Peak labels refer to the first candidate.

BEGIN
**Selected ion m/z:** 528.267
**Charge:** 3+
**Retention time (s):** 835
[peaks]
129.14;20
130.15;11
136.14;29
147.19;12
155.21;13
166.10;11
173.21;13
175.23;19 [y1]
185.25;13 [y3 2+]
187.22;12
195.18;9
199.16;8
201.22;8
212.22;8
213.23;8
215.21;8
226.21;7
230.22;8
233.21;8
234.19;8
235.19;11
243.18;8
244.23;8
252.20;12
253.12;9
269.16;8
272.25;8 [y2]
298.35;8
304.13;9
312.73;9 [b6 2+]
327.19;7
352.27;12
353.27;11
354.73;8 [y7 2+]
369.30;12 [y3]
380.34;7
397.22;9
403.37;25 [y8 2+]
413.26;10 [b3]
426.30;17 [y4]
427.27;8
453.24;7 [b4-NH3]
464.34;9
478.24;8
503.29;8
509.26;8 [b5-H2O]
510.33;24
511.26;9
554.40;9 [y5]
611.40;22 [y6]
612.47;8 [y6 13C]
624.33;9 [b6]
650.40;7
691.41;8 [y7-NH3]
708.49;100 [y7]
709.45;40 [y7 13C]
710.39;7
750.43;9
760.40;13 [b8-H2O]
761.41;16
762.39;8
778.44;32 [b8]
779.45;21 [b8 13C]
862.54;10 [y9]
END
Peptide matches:
  QFHGGPPGPPGQGPPR (99%)
Elemental formula: C71H103N23O19
Monoisotopic mass: 1581.7801 Da
Intensity explained: 49%
Backbone bonds with an ion: 11 of 15
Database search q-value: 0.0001
Organism: Apis mellifera
Neutral mass: 1581.779 Da
Residues the ladder does not order: Q1-H3, G4-P6

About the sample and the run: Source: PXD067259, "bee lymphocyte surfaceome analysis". Biological source: Apis mellifera. Sample details: material: hemocytes; extract: cell-surface tryptic shaving peptides. Peptides were produced with trypsin as the protease. How were the spectra acquired? On Orbitrap Exploris 240, using HCD. Fragment masses are of low resolution, good to about 0.5 m/z.